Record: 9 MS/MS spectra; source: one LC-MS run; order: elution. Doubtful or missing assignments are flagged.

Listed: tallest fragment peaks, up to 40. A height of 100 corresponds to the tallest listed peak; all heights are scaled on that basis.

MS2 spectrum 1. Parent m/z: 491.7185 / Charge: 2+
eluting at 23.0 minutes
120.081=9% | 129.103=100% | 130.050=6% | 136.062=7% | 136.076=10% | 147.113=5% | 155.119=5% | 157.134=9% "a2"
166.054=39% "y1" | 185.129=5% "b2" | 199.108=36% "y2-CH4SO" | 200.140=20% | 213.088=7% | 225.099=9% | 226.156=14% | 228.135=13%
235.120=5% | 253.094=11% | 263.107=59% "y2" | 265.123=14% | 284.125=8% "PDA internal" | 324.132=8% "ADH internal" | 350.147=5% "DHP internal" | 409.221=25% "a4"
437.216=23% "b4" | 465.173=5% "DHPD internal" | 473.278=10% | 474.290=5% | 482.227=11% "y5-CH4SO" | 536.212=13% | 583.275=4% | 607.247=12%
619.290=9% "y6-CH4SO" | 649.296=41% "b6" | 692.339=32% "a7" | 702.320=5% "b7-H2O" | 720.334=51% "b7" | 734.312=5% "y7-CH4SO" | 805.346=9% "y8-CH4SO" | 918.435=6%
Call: LADHPDAPM[Oxidation]
Estimated confidence: 99%
Could also be: none found
Precursor error: -0.1 ppm

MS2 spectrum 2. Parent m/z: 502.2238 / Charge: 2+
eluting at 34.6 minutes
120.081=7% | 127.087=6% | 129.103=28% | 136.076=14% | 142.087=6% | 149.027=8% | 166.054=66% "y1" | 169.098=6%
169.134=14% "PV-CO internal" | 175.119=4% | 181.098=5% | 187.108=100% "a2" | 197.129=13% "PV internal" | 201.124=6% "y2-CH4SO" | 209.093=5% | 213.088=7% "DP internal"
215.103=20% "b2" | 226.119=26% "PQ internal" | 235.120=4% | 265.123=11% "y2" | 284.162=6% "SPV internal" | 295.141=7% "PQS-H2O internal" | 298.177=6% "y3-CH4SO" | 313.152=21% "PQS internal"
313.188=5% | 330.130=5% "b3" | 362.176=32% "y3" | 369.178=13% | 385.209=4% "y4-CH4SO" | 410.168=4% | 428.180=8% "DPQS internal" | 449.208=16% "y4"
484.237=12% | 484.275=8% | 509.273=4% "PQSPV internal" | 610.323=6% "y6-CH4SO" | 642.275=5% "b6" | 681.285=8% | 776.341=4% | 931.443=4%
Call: DVDPQSPVM[Oxidation]
Estimated confidence: 99%
Could also be: none found
Precursor error: +0.2 ppm

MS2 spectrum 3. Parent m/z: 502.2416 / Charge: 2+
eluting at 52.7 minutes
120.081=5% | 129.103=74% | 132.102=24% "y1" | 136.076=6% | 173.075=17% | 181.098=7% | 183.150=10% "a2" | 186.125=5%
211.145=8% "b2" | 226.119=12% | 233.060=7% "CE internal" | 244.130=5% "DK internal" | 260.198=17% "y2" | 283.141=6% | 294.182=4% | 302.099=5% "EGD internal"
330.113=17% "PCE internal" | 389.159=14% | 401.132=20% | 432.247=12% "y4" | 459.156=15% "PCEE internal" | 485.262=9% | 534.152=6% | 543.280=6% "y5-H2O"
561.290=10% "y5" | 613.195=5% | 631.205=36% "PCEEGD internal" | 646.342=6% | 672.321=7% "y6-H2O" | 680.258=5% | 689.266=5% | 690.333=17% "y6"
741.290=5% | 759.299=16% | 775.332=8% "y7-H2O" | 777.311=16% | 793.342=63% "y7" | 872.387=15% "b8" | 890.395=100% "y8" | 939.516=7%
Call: IPCEEGDKL
Estimated confidence: 99%
Could also be: none found
Precursor error: -0.5 ppm

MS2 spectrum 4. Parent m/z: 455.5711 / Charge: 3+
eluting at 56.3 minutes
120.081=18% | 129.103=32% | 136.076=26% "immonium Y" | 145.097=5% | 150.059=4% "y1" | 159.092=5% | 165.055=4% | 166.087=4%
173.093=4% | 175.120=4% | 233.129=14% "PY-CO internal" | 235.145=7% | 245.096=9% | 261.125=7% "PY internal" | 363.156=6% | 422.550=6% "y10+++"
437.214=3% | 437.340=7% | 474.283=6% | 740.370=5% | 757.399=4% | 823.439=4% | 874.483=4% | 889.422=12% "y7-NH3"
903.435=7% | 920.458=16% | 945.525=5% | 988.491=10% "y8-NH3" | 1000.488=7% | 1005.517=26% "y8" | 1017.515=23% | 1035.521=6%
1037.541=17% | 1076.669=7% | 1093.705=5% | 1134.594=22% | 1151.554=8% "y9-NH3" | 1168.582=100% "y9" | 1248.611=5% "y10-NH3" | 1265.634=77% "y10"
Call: VPYVTRERDVM
Estimated confidence: 90%
Could also be: none found
Precursor error: -0.3 ppm

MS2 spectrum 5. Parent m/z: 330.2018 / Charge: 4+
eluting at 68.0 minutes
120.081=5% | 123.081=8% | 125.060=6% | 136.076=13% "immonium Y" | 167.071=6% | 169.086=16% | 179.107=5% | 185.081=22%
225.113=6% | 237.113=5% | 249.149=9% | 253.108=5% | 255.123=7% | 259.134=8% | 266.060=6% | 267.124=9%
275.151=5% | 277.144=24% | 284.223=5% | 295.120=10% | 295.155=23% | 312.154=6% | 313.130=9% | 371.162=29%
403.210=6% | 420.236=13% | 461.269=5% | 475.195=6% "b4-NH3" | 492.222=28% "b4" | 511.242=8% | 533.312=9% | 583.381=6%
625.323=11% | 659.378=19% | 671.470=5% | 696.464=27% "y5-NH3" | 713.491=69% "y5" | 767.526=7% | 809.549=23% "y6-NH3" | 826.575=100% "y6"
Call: RYGDIRRLRL
Estimated confidence: 60%
Could also be: none found

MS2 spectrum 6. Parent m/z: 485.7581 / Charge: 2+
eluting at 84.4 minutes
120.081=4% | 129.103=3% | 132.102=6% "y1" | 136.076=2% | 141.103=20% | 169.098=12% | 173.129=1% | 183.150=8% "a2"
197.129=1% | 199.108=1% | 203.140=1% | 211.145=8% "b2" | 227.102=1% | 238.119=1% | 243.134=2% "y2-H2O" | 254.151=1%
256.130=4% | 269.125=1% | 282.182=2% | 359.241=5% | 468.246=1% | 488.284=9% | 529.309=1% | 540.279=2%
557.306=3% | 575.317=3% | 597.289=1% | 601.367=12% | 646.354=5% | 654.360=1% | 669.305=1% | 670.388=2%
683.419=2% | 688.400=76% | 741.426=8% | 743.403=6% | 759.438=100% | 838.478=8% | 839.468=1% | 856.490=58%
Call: LPLAGEEEL
Estimated confidence: 85%
Could also be: none found
Precursor error: -0.2 ppm
Probably co-isolated: LPASLERAL [z=2] - y2 203.140, b3 282.182, y3 359.241, y4 488.284, y5 601.367, y6 688.400, y7 759.438, b8 838.478, y8 856.490

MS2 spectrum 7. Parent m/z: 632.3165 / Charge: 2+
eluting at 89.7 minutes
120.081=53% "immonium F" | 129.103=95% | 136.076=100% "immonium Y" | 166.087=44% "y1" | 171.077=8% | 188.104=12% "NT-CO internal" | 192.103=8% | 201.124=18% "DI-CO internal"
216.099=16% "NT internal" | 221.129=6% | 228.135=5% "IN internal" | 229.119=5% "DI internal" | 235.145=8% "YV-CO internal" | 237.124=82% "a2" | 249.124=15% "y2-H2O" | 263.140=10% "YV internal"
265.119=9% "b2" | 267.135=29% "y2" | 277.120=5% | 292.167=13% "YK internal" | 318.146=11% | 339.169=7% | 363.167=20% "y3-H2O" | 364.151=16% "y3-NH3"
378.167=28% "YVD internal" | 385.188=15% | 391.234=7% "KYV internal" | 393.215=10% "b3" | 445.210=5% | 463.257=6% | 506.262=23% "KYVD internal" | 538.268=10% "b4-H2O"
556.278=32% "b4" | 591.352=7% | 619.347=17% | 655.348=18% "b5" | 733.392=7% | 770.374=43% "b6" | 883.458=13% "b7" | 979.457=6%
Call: TYKYVDINTF
Estimated confidence: 99%
Could also be: none found
Precursor error: +0.1 ppm

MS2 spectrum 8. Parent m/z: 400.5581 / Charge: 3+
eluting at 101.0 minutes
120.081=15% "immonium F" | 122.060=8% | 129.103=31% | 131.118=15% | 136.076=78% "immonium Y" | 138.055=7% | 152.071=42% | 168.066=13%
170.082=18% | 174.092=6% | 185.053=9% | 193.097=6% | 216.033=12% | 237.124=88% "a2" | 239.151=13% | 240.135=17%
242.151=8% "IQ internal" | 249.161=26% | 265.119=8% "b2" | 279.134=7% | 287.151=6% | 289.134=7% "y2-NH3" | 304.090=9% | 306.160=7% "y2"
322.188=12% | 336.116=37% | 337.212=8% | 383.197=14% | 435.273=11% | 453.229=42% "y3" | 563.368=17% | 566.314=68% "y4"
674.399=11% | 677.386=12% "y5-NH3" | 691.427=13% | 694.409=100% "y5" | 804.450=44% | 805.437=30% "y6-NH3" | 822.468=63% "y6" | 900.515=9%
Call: TYIQKIFRM
Estimated confidence: 99%
Could also be: none found
Precursor error: -0.6 ppm

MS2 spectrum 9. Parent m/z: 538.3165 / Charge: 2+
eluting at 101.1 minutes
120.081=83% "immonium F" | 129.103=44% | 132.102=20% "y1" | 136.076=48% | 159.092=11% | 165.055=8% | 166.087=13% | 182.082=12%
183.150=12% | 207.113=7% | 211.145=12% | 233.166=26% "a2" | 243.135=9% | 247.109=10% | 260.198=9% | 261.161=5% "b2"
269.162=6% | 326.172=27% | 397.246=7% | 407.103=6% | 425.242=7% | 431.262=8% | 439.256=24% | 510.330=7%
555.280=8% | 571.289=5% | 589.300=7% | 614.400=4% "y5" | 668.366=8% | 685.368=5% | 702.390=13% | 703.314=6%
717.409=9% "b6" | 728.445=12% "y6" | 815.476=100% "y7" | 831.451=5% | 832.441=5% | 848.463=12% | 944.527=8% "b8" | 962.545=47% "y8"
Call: IFSNVRINL
Estimated confidence: 99%
Could also be: none found
Precursor error: -0.1 ppm

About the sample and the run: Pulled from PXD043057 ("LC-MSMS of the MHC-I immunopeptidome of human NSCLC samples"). The sample was taken from Homo sapiens. Experimental condition: material: lung tumor tissue; clinical group: non-small cell lung carcinoma; extract: MHC class I immunoprecipitation (W6/32), eluted peptides. The samples were not digested with a protease. Spectra were acquired on orbitrap.